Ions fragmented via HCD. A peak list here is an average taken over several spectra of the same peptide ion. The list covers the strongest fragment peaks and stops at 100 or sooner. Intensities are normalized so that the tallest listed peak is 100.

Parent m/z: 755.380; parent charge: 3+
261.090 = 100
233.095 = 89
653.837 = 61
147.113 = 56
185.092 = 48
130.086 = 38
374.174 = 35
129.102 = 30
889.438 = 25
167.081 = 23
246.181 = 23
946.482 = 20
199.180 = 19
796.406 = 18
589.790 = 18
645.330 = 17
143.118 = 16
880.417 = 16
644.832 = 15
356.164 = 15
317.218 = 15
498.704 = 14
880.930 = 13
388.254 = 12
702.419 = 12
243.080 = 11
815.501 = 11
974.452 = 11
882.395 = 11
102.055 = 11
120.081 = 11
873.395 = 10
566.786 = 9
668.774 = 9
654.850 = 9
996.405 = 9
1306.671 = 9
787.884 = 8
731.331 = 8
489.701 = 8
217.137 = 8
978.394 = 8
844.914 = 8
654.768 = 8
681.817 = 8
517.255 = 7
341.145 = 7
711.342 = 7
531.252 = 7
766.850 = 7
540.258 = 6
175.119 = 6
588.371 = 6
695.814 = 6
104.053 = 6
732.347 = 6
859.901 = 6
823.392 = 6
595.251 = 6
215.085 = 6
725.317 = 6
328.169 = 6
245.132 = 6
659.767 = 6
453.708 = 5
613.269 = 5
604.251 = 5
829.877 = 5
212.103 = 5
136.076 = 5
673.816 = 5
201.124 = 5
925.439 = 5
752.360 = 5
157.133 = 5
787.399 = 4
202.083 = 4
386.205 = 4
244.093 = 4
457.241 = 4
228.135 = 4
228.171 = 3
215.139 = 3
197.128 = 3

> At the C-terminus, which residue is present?
It is lysine (K).

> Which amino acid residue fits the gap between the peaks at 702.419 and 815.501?
Here the gap is 113.082, a match for leucine or isoleucine (L/I) with its residue mass of 113.084.

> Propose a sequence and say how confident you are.
EMLIADGIDPNELLNSLAAVK, carrying a potassium ion in place of a proton (+37.956 Da) at an undetermined site (secure, 99%)

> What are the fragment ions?
102.055 -> a1, 104.053 -> Imm-M, 129.102 -> y1-H2O, 130.086 -> y1-NH3, 147.113 -> y1, 201.124 -> internal-SL, 202.083 -> internal-NS, 212.103 -> internal-PN, 217.137 -> internal-ML-CO, 228.135 -> internal-LN, 228.171 -> y2-H2O, 233.095 -> a2, 243.080 -> b2-H2O, 244.093 -> internal-ADG, 245.132 -> internal-ML, 246.181 -> y2, 261.090 -> b2, 317.218 -> y3, 356.164 -> b3-H2O, 374.174 -> b3, 386.205 -> internal-NSLA, 388.254 -> y4, 588.371 -> y6, 644.832 -> y12-H2O^2+, 645.330 -> y12-NH3^2+, 653.837 -> y12^2+, 702.419 -> y7, 787.399 -> y15-H2O^2+, 787.884 -> y15-NH3^2+, 796.406 -> y15^2+, 815.501 -> y8, 844.914 -> y16-H2O^2+, 880.930 -> y17-NH3^2+, 889.438 -> y17^2+, 1306.671 -> y12

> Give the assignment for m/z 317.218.
Ion y3 is the peak at m/z 317.218: the last 3 residues (AVK), charge 1+.

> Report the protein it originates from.
DNA-binding protein H-NS (hns, P0ACF8), residues 63 to 83.

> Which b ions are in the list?
b2 and b3.

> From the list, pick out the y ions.
y1, y2, y3, y4, y6, y7, y8, y12, y15 and y17.